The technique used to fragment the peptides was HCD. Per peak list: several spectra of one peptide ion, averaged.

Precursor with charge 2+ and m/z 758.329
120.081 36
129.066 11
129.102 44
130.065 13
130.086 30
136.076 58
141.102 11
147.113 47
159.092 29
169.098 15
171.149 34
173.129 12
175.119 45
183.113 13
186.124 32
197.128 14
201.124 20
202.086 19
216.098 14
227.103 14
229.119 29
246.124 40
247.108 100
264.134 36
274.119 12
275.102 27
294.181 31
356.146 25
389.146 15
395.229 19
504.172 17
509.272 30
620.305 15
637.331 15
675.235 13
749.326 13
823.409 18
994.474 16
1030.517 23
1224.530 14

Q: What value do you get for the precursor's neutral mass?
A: 1514.643 Da [(m/z − 1.00728) × 2].

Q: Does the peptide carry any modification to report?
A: No modifications to list.

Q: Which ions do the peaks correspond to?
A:
y1	147.11
y2	294.18
y3	395.23
y4	509.27
y5	637.33
y6	823.41
y8	994.47
y10	1224.53
y1-H2O	129.10
y1-NH3	130.09
y5-NH3	620.31
b2-H2O	274.12
b2-NH3	275.10
b3-H2O	389.15
b4-H2O	504.17
b6-H2O	675.24
a2	264.13
precursor-H2O++	749.33
int(NT)	216.10
imm. F	120.08
imm. Y	136.08
imm. W	159.09

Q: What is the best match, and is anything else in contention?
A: QYDDGNWQNTFK
Confidence in the match: 99%
Alternatives: none close

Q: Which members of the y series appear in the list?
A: y1, y2, y3, y4, y5, y6, y8 and y10.

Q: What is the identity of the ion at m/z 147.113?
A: m/z 147.113 is identified as y1, representing the last residue (K), charge 1+.